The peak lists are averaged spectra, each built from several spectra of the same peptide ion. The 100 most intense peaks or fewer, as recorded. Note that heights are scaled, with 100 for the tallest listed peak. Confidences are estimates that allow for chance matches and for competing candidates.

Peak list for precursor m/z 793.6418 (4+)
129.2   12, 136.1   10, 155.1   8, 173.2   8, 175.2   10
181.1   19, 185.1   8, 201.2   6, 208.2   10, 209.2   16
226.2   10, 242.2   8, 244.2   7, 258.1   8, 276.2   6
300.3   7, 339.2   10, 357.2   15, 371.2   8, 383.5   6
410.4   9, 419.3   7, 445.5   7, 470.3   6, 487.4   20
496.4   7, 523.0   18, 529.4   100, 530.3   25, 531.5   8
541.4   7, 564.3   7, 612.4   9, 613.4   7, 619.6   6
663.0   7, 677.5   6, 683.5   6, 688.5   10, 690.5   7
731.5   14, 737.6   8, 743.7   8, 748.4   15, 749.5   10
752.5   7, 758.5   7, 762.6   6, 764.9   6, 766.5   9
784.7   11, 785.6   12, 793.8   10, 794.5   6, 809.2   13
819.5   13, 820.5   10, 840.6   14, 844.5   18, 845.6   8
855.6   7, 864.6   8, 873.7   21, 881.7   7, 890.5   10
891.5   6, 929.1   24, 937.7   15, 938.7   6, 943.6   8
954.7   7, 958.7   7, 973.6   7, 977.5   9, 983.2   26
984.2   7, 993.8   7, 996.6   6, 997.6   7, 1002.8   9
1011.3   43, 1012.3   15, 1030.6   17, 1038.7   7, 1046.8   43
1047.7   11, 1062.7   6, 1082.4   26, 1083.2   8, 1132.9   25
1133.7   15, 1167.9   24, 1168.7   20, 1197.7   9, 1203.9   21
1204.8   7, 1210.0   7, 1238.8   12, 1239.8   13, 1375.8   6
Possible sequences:
- QPPGSDLAAATAAFQELQHAHSVLSDPQER 99%
Calculated monoisotopic mass: 3170.5381 Da
Cleavages seen: 18 of 29
Stretches of unproven order: Q1-P2, P3-A8, A20-H21, S25-D26, P27-E29
Matched peaks: y4 (529.4); y18^2 (1046.8); y17^2 (1011.3); y19^2 (1082.4); y4 M+1 (530.3); y20^2 (1132.9); y22^2 (1203.9); y15^2 (873.7); y7 (844.5); y9 (1030.6); b2-NH3 (209.2); y16^2 (937.7); b8-H2O (748.4); y6 (731.5); b9-H2O (819.5); y14^2 (809.2); y11 (1238.8); y1 (175.2); b2-H2O (208.2); b2 (226.2); y12^2 (688.5); b8 (766.5); y8 (943.6); y7 M+1 (845.6); y13^2 (752.5); b6-H2O (564.3); y12 (1375.8); b7-H2O (677.5)

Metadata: Biological source: Zea mays. The method of fragmentation was HCD. Fragment masses are of low resolution, good to about 0.5 m/z.